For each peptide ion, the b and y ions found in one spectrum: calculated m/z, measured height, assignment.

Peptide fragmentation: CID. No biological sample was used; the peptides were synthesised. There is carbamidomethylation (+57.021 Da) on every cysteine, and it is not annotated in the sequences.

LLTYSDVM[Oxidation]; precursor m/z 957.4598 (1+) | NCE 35
328.223	2	b_3
380.149	3	y_3
467.181	31	y_4
491.286	2	b_4
578.318	8	b_5
630.244	31	y_5
693.345	37	b_6
731.292	45	y_6
792.414	100	b_7
844.376	5	y_7

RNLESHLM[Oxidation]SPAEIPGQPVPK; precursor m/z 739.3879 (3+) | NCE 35
244.166	11	y_2
361.713	2	y_7²⁺
369.188	13	b_6²⁺
384.235	2	b_3
425.730	15	b_7²⁺
440.287	10	y_4
499.248	36	b_8²⁺
513.278	18	b_4
542.764	18	b_9²⁺
566.822	5	y_11²⁺
591.290	3	b_10²⁺
600.310	8	b_5
610.338	5	y_12²⁺
625.367	6	y_6
626.809	22	b_11²⁺
683.855	8	y_13²⁺
691.330	81	b_12²⁺
722.420	100	y_7
747.872	27	b_13²⁺
796.398	2	b_14²⁺
808.927	2	y_15²⁺
824.909	1	b_15²⁺
835.504	17	y_8
850.453	14	b_7
852.443	17	y_16²⁺
888.939	32	b_16²⁺
937.465	4	b_17²⁺
964.546	10	y_9
973.506	4	y_18²⁺
986.999	40	b_18²⁺
997.488	7	b_8
1030.528	1	y_19²⁺
1035.583	6	y_10
1084.520	10	b_9
1132.636	25	y_11
1219.668	13	y_12
1252.610	1	b_11
1366.703	3	y_13
1381.653	1	b_12
1494.737	7	b_13

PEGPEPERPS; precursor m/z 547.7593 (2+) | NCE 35
203.103	5	y_2
227.103	23	b_2
284.124	21	b_3
293.153	2	y_5²⁺
359.204	7	y_3
406.201	7	y_7²⁺
434.712	19	y_8²⁺
446.712	8	b_8²⁺
488.246	5	y_4
495.238	7	b_9²⁺
499.233	14	y_9²⁺
510.219	34	b_5
585.299	77	y_5
714.342	4	y_6
736.315	6	b_7
811.394	21	y_7
868.416	100	y_8
892.416	10	b_8
997.458	8	y_9

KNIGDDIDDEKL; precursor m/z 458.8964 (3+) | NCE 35
132.102	1	y_1
252.637	2	y_4²⁺
310.150	27	y_5²⁺
322.156	3	b_6²⁺
356.229	6	b_3
366.692	7	y_6²⁺
378.698	44	b_7²⁺
389.239	6	y_3
424.206	2	y_7²⁺
436.211	22	b_8²⁺
493.725	4	b_9²⁺
504.266	19	y_4
510.230	2	y_9²⁺
528.278	6	b_5
558.246	2	b_10²⁺
619.293	100	y_5
622.294	34	b_11²⁺
623.794	3	y_11²⁺
643.305	45	b_6
732.377	1	y_6
756.389	12	b_7

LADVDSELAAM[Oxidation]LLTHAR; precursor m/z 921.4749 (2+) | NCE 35
300.155	8	b_3
383.215	25	y_3
399.224	8	b_4
484.263	100	y_4
514.251	12	b_5
597.347	46	y_5
601.283	4	b_6
664.853	21	y_12²⁺
710.431	42	y_6
722.367	21	y_13²⁺
730.325	21	b_7
771.901	62	y_14²⁺
798.901	12	b_15²⁺
829.414	42	y_15²⁺
843.409	25	b_8
857.466	79	y_7
864.933	88	y_16²⁺
928.503	42	y_8
985.484	17	b_10
999.540	83	y_9
1112.625	50	y_10
1132.519	17	b_11
1241.667	17	y_11
1245.603	21	b_12
1328.699	25	y_12
1358.687	17	b_13
1443.726	21	y_13
1459.735	4	b_14
1596.794	12	b_15
1667.831	12	b_16

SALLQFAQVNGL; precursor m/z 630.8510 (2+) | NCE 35
189.123	5	y_2
272.160	21	b_3
303.166	21	y_3
385.245	53	b_4
402.235	26	y_4
513.303	98	b_5
530.293	84	y_5
601.330	81	y_6
660.372	64	b_6
731.409	97	b_7
748.399	100	y_7
859.467	69	b_8
876.457	48	y_8
958.536	64	b_9
989.541	12	y_9
1072.579	24	b_10
1129.600	12	b_11

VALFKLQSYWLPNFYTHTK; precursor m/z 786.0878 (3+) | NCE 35
243.637	1	y_4²⁺
284.197	1	b_3
325.169	1	y_5²⁺
385.219	2	y_3
400.755	2	b_7²⁺
431.265	4	b_4
444.271	1	b_8²⁺
455.725	2	y_7²⁺
486.267	5	y_4
504.251	41	y_8²⁺
525.803	4	b_9²⁺
559.360	5	b_5
560.793	8	y_9²⁺
618.842	18	b_10²⁺
649.330	10	y_5
653.833	5	y_10²⁺
672.444	17	b_6
675.384	20	b_11²⁺
723.911	9	b_12²⁺
735.364	8	y_11²⁺
778.880	4	y_12²⁺
796.399	5	y_6
800.503	6	b_7
842.910	6	y_13²⁺
854.466	5	b_14²⁺
887.535	5	b_8
899.452	9	y_14²⁺
910.442	12	y_7
935.998	3	b_15²⁺
963.499	11	y_15²⁺
986.522	2	b_16²⁺
1007.495	100	y_8
1037.033	13	y_16²⁺
1050.598	16	b_9
1055.052	6	b_17²⁺
1093.575	9	y_17²⁺
1105.575	6	b_18²⁺
1120.579	13	y_9
1129.094	3	y_18²⁺
1236.678	14	b_10
1306.658	3	y_10
1349.762	22	b_11

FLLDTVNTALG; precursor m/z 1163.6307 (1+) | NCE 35
489.271	2	b_4
574.320	2	y_6
590.318	2	b_5
689.387	12	b_6
790.394	2	y_8
803.430	7	b_7
903.478	5	y_9
904.477	16	b_8
975.515	77	b_9
1088.599	100	b_10

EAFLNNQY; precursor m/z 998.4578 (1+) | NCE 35
310.140	5	y_2
348.155	5	b_3
424.183	14	y_3
461.239	5	b_4
538.226	41	y_4
575.282	20	b_5
651.310	48	y_5
689.325	39	b_6
798.378	86	y_6
817.384	100	b_7